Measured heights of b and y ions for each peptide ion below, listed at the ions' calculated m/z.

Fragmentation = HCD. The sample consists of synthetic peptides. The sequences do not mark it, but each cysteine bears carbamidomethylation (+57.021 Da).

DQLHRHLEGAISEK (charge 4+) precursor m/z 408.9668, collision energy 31
147.1128;44(y1+) 182.0974;3(y3++) 238.6394;3(y4++) 244.0928;13(b2+) 276.1554;9(y2+) 343.8457;2(b8+++) 357.1768;2(b3+) 362.8528;3(b9+++) 363.1874;81(y3+) 394.2015;18(b6++)
426.2301;2(y11+++) 450.7436;13(b7++) 463.9247;4(y12+++) 476.2715;17(y4+) 492.2614;1(y9++) 494.2358;3(b4+) 515.2649;21(b8++) 543.7756;100(b9++) 547.3086;3(y5+) 579.2941;52(b10++)
604.3301;6(y6+) 635.8362;1(b11++) 638.8415;1(y11++) 650.3369;5(b5+) 733.3727;2(y7+) 787.3958;8(b6+) 900.4799;1(b7+)

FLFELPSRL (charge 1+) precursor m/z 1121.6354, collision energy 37
261.1598;100(b2+) 288.2030;5(y2+) 408.2282;40(b3+) 472.2878;43(y4+) 537.2708;25(b4+) 585.3719;41(y5+) 650.3548;5(b5+) 861.4828;4(y7+) 990.5407;11(b8+)

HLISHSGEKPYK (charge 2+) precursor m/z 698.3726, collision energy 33
147.1128;6(y1+) 251.1503;100(b2+) 310.1761;11(y2+) 364.2343;21(b3+) 407.2289;43(y3+) 473.2431;15(y8++) 535.3239;14(y4+) 625.3198;18(b11++) 629.8431;19(y11++) 721.3879;13(y6+)
808.4199;11(y7+) 861.4213;18(b8+) 945.4789;16(y8+) 989.5163;16(b9+) 1032.5109;45(y9+) 1145.5950;61(y10+)

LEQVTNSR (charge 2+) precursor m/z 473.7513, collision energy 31
175.1190;14(y1+) 239.1244;3(y4++) 243.1339;36(b2+) 262.1510;6(y2+) 352.6879;4(y6++) 371.1925;16(b3+) 376.1939;14(y3+) 477.2416;63(y4+) 576.3100;57(y5+) 704.3686;100(y6+)
833.4112;22(y7+)

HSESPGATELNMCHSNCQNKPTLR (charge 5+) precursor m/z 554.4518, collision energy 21
269.6164;7(b5++) 298.1272;7(b6++) 333.6457;15(b7++) 384.1696;15(b8++) 441.1729;26(b4+) 486.3035;7(y4+) 505.5699;7(y12+++) 549.2501;11(y13+++) 587.2643;41(y14+++) 595.2471;63(b6+)
609.3064;4(y10++) 624.9590;89(y15+++) 666.2842;41(b7+) 667.9733;78(y16+++) 677.8359;4(y11++) 701.6558;100(y17+++) 725.3348;19(y18+++) 744.3420;30(y19+++) 757.8512;4(y12++) 767.3318;7(b8+)
823.3714;4(y13++) 880.3929;4(y14++) 896.3745;4(b9+)

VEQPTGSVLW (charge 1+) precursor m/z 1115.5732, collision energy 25
229.1183;2(b2+) 318.1812;2(y2+) 357.1768;14(b3+) 454.2296;1(b4+) 561.3031;1(y5+) 612.2988;11(b6+) 699.3308;26(b7+) 759.4036;100(y7+) 798.3992;69(b8+) 887.4622;20(y8+)
911.4833;61(b9+)

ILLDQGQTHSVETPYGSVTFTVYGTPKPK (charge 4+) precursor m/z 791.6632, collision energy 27
147.1128;3(y1+) 227.1754;75(b2+) 244.1656;12(y2+) 340.2595;6(b3+) 395.7265;3(y7++) 455.2864;5(b4+) 469.3133;9(y4+) 495.7846;2(y9++) 547.2855;3(b10++) 569.3188;2(y10++)
570.3610;3(y5+) 581.3102;5(y16+++) 583.3450;3(b5+) 619.8426;6(y11++) 627.3824;22(y6+) 661.3409;5(b12++) 669.3768;3(y12++) 711.8648;5(b13++) 712.8928;3(y13++) 741.4036;6(y14++)
760.3912;2(b14++) 790.4457;40(y7+) 861.1026;12(y24+++) 870.4336;3(b16++) 871.4616;31(y16++) 889.5142;14(y8+) 903.7888;11(y25+++) 921.9855;6(y17++) 942.1311;42(y26+++) 963.4838;3(b18++)
974.1624;20(b27+++) 979.8258;100(y27+++) 986.5068;9(y18++) 990.5618;22(y9+) 1014.0076;3(b19++) 1017.5205;18(y28+++) 1036.0410;2(y19++) 1079.5570;6(y20++) 1137.6302;12(y10+) 1138.0657;3(b21++)
1148.0864;3(y21++) 1198.6102;3(y22++) 1238.6780;20(y11+) 1321.6747;2(b12+) 1337.7463;2(y12+) 1422.7223;3(b13+) 1481.7998;3(y14+)

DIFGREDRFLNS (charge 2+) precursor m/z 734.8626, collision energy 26
220.0928;4(y2+) 229.1183;5(b2+) 376.1867;2(b3+) 495.2436;6(b8++) 547.2729;2(y9++) 568.7778;4(b9++) 589.3093;4(b5+) 620.8071;5(y10++) 625.3198;7(b10++) 636.3464;20(y5+)
677.3491;100(y11++) 682.3413;26(b11++) 718.3519;9(b6+) 751.3734;8(y6+) 833.3788;23(b7+) 880.4159;3(y7+)

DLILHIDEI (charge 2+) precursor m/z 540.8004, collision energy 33
132.1019;100(y1+) 229.1183;82(b2+) 342.2024;18(b3+) 592.3453;45(b5+) 626.3144;37(y5+) 705.4294;13(b6+) 739.3985;42(y6+) 820.4564;32(b7+) 852.4825;53(y7+) 949.4989;61(b8+)

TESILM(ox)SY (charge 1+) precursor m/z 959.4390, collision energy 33
231.0975;50(b2+) 269.1132;15(y2+) 318.1296;100(b3+) 416.1486;74(y3+) 431.2137;50(b4+) 529.2327;31(y4+) 544.2977;29(b5+) 642.3167;10(y5+)

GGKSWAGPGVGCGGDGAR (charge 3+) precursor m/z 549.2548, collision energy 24
175.1190;2(y1+) 243.1452;4(b3+) 303.1775;10(y3+) 322.6612;1(b7++) 330.1772;3(b4+) 346.6427;20(y7++) 371.1876;2(b8++) 375.1534;22(y8++) 399.6983;14(b9++) 418.2045;3(y4+)
424.6876;10(y9++) 449.2325;20(b10++) 475.2259;14(y5+) 477.7432;8(b11++) 501.7247;48(y11++) 516.2565;10(b5+) 530.2355;54(y12++) 532.2474;66(y6+) 557.7585;8(b12++) 565.7540;13(y13++)
586.2693;3(b13++) 587.2936;25(b6+) 644.3151;23(b7+) 658.7936;2(y14++) 672.2935;2(b15++) 692.2781;31(y7+) 702.3097;3(y15++) 749.2995;100(y8+) 766.3572;3(y16++) 798.3893;27(b9+)
848.3679;6(y9+) 897.4577;21(b10+) 905.3894;10(y10+) 954.4792;7(b11+)